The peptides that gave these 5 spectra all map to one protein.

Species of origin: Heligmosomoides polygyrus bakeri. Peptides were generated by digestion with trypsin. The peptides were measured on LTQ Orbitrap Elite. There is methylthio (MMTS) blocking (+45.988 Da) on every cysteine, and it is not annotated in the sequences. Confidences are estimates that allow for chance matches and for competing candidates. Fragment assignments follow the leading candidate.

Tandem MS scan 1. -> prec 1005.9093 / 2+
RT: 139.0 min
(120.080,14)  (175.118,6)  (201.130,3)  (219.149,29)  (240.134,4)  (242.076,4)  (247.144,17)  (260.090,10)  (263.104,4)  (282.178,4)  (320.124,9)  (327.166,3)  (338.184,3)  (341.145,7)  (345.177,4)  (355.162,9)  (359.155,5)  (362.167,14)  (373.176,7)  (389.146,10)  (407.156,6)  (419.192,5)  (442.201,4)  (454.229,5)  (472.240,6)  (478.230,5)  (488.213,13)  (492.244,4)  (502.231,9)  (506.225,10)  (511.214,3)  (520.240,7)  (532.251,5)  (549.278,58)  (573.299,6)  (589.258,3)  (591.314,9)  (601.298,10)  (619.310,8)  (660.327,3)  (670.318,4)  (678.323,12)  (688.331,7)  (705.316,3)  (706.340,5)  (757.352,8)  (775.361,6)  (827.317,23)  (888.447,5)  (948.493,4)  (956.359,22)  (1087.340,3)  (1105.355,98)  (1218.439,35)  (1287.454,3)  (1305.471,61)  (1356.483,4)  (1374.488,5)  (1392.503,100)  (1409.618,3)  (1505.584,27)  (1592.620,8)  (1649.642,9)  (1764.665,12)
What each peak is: 175.118: y1; 338.184: y2; 549.278: y4; 678.323: y5; 827.317: y6; 956.359: y7; 1105.355: y8; 1218.439: y9; 1305.471: y10; 1392.503: y11; 1505.584: y12; 1592.620: y13; 1649.642: y14; 1764.665: y15; 247.144: b2; 362.167: b3; 419.192: b4; 506.225: b5; 619.310: b6; 706.340: b7; 532.251: y4-NH3; 1087.340: y8-H2O; 1287.454: y10-H2O; 1374.488: y11-H2O; 488.213: b5-H2O; 601.298: b6-H2O; 688.331: b7-H2O; 775.361: b8-H2O; 888.447: b9-H2O; 219.149: a2; 478.230: a5; 591.314: a6; 263.104: int. FD; 320.124: int. FDG; 341.145: int. EPN; 345.177: int. GSLS; 407.156: int. FDGS; 120.080: immonium F
Peptide: VFDGSLSSICECEPNYR (0.99)

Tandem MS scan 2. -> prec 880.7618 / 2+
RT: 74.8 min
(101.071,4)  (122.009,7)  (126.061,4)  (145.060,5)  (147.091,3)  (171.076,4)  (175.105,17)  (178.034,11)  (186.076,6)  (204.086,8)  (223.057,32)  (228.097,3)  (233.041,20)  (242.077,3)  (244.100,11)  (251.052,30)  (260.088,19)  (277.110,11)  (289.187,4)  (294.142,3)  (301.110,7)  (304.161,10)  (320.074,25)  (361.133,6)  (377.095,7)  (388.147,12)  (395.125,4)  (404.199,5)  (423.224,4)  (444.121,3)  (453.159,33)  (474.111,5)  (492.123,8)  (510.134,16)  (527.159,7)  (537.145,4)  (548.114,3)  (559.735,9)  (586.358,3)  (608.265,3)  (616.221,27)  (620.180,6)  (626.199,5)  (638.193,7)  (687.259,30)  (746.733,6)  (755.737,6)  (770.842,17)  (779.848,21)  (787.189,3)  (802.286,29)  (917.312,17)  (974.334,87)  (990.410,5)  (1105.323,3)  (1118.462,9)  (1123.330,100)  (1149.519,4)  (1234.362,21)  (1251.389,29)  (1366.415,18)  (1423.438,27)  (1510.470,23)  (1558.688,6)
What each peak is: 304.161: y2; 453.159: y3; 616.221: y4; 687.259: y5; 802.286: y6; 917.312: y7; 974.334: y8; 1123.330: y9; 1251.389: y10; 626.199: y10(2+); 1366.415: y11; 1423.438: y12; 1510.470: y13; 755.737: y13(2+); 251.052: b2; 510.134: b5; 638.193: b6; 787.189: b7; 1105.323: y9-H2O; 1234.362: y10-NH3; 746.733: y13-H2O(2+); 233.041: b2-H2O; 320.074: b3-H2O; 377.095: b4-H2O; 492.123: b5-H2O; 620.180: b6-H2O; 122.009: a1; 223.057: a2; 145.060: int. SG; 242.077: int. SGD-H2O; 260.088: int. SGD; 361.133: int. TSGD; 388.147: int. SGDQ; 101.071: immonium Q
Peptide: CTSGDQCGDDAYCER (0.99)

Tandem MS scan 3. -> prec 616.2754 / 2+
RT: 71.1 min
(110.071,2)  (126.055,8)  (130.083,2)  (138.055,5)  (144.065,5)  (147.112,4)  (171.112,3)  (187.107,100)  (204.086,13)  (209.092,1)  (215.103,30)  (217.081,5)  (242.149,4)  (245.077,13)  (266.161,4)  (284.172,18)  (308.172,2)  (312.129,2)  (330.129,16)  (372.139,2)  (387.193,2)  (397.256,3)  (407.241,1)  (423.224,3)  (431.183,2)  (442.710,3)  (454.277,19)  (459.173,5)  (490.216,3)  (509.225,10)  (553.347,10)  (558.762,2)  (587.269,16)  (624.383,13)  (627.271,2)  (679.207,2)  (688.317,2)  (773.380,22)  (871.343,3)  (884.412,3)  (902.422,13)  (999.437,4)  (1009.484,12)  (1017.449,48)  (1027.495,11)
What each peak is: 147.112: y1; 284.172: y2; 397.256: y3; 454.277: y4; 553.347: y5; 624.383: y6; 773.380: y7; 387.193: y7(2+); 902.422: y8; 1017.449: y9; 509.225: y9(2+); 558.762: y10(2+); 215.103: b2; 330.129: b3; 459.173: b4; 679.207: b6; 266.161: y2-H2O; 884.412: y8-H2O; 442.710: y8-H2O(2+); 999.437: y9-H2O; 187.107: a2; 171.112: int. AV; 217.081: int. DE-CO; 245.077: int. DE; 308.172: int. GLH; 407.241: int. VGLH; 110.071: immonium H
Peptide: DVDECAVGLHK (0.99)

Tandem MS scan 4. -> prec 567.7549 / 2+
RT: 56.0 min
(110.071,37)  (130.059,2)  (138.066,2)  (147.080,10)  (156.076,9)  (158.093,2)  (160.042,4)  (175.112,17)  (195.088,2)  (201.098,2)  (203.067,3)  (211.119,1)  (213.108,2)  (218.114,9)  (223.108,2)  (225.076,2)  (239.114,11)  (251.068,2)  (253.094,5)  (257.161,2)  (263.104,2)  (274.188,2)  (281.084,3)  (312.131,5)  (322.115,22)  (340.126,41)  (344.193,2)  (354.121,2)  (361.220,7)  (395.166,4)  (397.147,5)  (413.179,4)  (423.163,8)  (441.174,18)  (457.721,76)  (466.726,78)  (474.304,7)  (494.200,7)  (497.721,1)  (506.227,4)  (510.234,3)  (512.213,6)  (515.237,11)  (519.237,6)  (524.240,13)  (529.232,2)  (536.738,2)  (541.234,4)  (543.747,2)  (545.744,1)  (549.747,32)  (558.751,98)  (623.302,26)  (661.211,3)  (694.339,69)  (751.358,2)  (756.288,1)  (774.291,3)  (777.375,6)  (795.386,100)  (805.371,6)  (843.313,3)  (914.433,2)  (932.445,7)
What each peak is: 274.188: y2; 361.220: y3; 474.304: y4; 623.302: y5; 694.339: y6; 795.386: y7; 932.445: y8; 466.726: y8(2+); 524.240: y9(2+); 203.067: b2; 340.126: b3; 441.174: b4; 512.213: b5; 661.211: b6; 774.291: b7; 158.093: y1-NH3; 257.161: y2-NH3; 344.193: y3-NH3; 777.375: y7-H2O; 914.433: y8-H2O; 457.721: y8-H2O(2+); 515.237: y9-H2O(2+); 322.115: b3-H2O; 423.163: b4-H2O; 494.200: b5-H2O; 756.288: b7-H2O; 843.313: b8-H2O; 312.131: a3; 413.179: a4; 558.751: parent-H2O(2+); 211.119: int. HT-CO; 239.114: int. HT; 253.094: int. DH; 110.071: immonium H
Peptide: SDHTACLSVR (0.99)

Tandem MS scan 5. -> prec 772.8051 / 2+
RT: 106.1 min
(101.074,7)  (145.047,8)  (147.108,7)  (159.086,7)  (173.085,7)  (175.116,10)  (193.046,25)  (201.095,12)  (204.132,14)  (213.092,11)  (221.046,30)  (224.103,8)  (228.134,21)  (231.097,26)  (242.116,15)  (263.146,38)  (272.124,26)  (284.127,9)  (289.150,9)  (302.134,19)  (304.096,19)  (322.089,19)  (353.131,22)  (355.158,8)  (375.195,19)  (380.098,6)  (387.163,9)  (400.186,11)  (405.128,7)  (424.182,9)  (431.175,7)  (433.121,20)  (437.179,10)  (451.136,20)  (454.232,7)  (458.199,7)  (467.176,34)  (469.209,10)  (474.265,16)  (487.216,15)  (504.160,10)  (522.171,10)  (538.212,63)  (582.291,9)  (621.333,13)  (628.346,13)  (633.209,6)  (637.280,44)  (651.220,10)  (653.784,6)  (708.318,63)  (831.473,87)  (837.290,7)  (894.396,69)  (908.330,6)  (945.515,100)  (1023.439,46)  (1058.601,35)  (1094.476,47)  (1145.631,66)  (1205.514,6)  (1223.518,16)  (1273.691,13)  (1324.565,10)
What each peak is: 204.132: y2; 353.131: y3; 467.176: y4; 538.212: y5; 637.280: y6; 708.318: y7; 894.396: y8; 1023.439: y9; 1094.476: y10; 1223.518: y11; 1324.565: y12; 322.089: b3; 451.136: b4; 522.171: b5; 837.290: b7; 908.330: b8; 1205.514: y11-H2O; 653.784: y12-H2O(2+); 433.121: b4-H2O; 504.160: b5-H2O; 193.046: a2; 231.097: int. TE; 302.134: int. TEA; 380.098: int. CTE; 387.163: int. AEW; 431.175: int. TEAE
Peptide: ACTEAEWAVANCGK (0.99)

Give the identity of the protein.
EGF-like domain-containing protein (HPBE_LOCUS13416, A0A183FXV5).

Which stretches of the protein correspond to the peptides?
CTSGDQCGDDAYCER (12-26), DVDECAVGLHK (48-58), ACTEAEWAVANCGK (105-118), SDHTACLSVR (246-255), VFDGSLSSICECEPNYR (256-272).

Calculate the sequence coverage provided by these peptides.
13% of the protein: 67 of 525 residues.